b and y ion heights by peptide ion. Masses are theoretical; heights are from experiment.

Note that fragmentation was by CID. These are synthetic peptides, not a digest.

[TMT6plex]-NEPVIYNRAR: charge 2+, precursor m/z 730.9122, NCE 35
246.156: 4 <y2+>
344.213: 29 <b1+>
396.727: 1 <y6++>
402.257: 4 <y3+>
446.262: 7 <y7++>
473.256: 100 <b2+>
494.788: 20 <y8++>
516.300: 4 <y4+>
559.309: 6 <y9++>
570.308: 6 <b3+>
608.338: 29 <b8++>
643.856: 25 <b9++>
669.377: 24 <b4+>
679.363: 13 <y5+>
782.461: 30 <b5+>
792.448: 7 <y6+>
891.516: 2 <y7+>
945.524: 13 <b6+>
988.569: 90 <y8+>
1059.567: 13 <b7+>
1117.611: 7 <y9+>
1215.668: 9 <b8+>
1286.705: 20 <b9+>

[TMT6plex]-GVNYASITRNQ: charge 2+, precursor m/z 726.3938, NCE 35
261.119: 3 <y2+>
287.192: 10 <b1+>
386.260: 13 <b2+>
417.220: 3 <y3+>
500.303: 26 <b3+>
518.268: 13 <y4+>
596.338: 56 <b9++>
631.352: 10 <y5+>
653.359: 100 <b10++>
663.366: 34 <b4+>
718.384: 50 <y6+>
734.403: 18 <b5+>
789.421: 23 <y7+>
821.435: 25 <b6+>
934.520: 29 <b7+>
952.485: 20 <y8+>
1035.567: 15 <b8+>
1066.528: 28 <y9+>
1165.596: 7 <y10+>
1191.668: 1 <b9+>
1305.711: 2 <b10+>

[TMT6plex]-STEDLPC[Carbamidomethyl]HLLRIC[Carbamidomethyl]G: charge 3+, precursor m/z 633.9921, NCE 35
236.070: 3 <y2+>
349.154: 3 <y3+>
418.250: 1 <b2+>
434.745: 11 <y7++>
505.255: 13 <y4+>
514.760: 9 <y8++>
547.292: 8 <b3+>
563.286: 41 <y9++>
585.277: 22 <b8++>
618.339: 36 <y5+>
619.828: 75 <y10++>
641.819: 5 <b9++>
662.319: 100 <b4+>
677.342: 3 <y11++>
698.361: 3 <b10++>
731.423: 23 <y6+>
741.863: 2 <y12++>
775.404: 40 <b5+>
776.411: 28 <b11++>
792.387: 1 <y13++>
832.953: 11 <b12++>
868.482: 17 <y7+>
872.456: 3 <b6+>
1028.513: 6 <y8+>
1032.487: 9 <b7+>
1125.566: 5 <y9+>

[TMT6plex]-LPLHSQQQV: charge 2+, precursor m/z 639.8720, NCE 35
246.145: 1 <y2+>
343.254: 10 <b1+>
345.729: 2 <b4++>
374.203: 3 <y3+>
389.245: 2 <b5++>
440.307: 1 <b2+>
453.274: 6 <b6++>
502.262: 2 <y4+>
517.303: 41 <b7++>
553.391: 11 <b3+>
581.333: 100 <b8++>
589.294: 5 <y5+>
690.450: 20 <b4+>
726.353: 7 <y6+>
777.482: 6 <b5+>
905.541: 12 <b6+>
936.490: 13 <y8+>
1033.599: 7 <b7+>

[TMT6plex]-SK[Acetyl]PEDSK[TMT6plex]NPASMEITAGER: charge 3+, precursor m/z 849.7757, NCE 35
317.202: 1 <b1+>
432.220: 2 <y4+>
453.721: 2 <y8++>
487.308: 10 <b2+>
532.756: 1 <y10++>
533.268: 3 <y5+>
581.282: 3 <y11++>
584.361: 2 <b3+>
636.864: 6 <b7++>
638.304: 2 <y12++>
646.352: 9 <y6+>
693.885: 30 <b8++>
713.403: 7 <b4+>
742.411: 7 <b9++>
775.394: 4 <y7+>
777.930: 7 <b10++>
816.932: 14 <y13++>
821.446: 10 <b11++>
828.430: 100 <b5+>
860.448: 44 <y14++>
886.966: 5 <b12++>
906.435: 3 <y8+>
915.462: 2 <b6+>
917.962: 5 <y15++>
951.488: 17 <b13++>
993.467: 6 <y9+>
1008.030: 12 <b14++>
1031.010: 23 <y17++>
1058.553: 5 <b15++>
1064.504: 3 <y10+>
1094.072: 4 <b16++>
1116.062: 4 <y18++>
1122.583: 3 <b17++>
1161.557: 14 <y11+>
1187.104: 12 <b18++>
1272.720: 1 <b7+>
1275.600: 4 <y12+>
1386.763: 2 <b8+>

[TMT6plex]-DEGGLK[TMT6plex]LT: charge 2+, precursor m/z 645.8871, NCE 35
345.197: 27 <b1+>
352.249: 2 <y4++>
474.240: 27 <b2+>
529.816: 98 <b6++>
531.261: 19 <b3+>
586.358: 100 <b7++>
588.283: 14 <b4+>
590.407: 17 <y3+>
701.367: 10 <b5+>
703.492: 3 <y4+>
760.513: 6 <y5+>
817.534: 31 <y6+>
946.577: 25 <y7+>

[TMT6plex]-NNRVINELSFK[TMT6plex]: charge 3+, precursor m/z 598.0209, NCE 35
535.301: 38 <b7++>
589.853: 8 <y8++>
610.376: 100 <y3+>
635.359: 23 <b9++>
708.893: 23 <b10++>
723.460: 62 <y4+>
724.925: 31 <y10++>
852.503: 8 <y5+>
966.546: 8 <y6+>

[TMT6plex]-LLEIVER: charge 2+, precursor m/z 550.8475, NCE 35
175.119: 39 <y1+>
304.162: 4 <y2+>
343.254: 33 <b1+>
403.230: 5 <y3+>
456.338: 22 <b2+>
516.314: 69 <y4+>
585.381: 84 <b3+>
645.357: 19 <y5+>
698.465: 72 <b4+>
758.441: 55 <y6+>
797.533: 76 <b5+>
926.576: 100 <b6+>

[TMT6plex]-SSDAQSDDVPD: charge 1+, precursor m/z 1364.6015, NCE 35
404.234: 2 <b2+>
519.261: 28 <b3+>
590.298: 5 <b4+>
718.357: 13 <b5+>
805.389: 4 <b6+>
920.416: 30 <b7+>
1035.443: 100 <b8+>
1134.511: 59 <b9+>
1231.564: 5 <b10+>

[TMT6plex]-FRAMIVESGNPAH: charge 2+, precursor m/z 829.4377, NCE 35
324.167: 10 <y3+>
438.210: 2 <y4+>
474.289: 1 <b6++>
495.231: 4 <y5+>
533.340: 2 <b2+>
538.810: 6 <b7++>
582.263: 9 <y6+>
604.377: 1 <b3+>
610.837: 2 <b9++>
641.322: 4 <y12++>
667.858: 67 <b10++>
711.306: 6 <y7+>
716.384: 41 <b11++>
735.417: 7 <b4+>
751.903: 100 <b12++>
810.374: 4 <y8+>
848.501: 7 <b5+>
923.458: 2 <y9+>
947.570: 10 <b6+>
1054.499: 1 <y10+>
1076.612: 17 <b7+>
1125.536: 3 <y11+>
1163.644: 4 <b8+>
1220.666: 5 <b9+>
1281.637: 2 <y12+>
1334.709: 37 <b10+>
1502.799: 39 <b12+>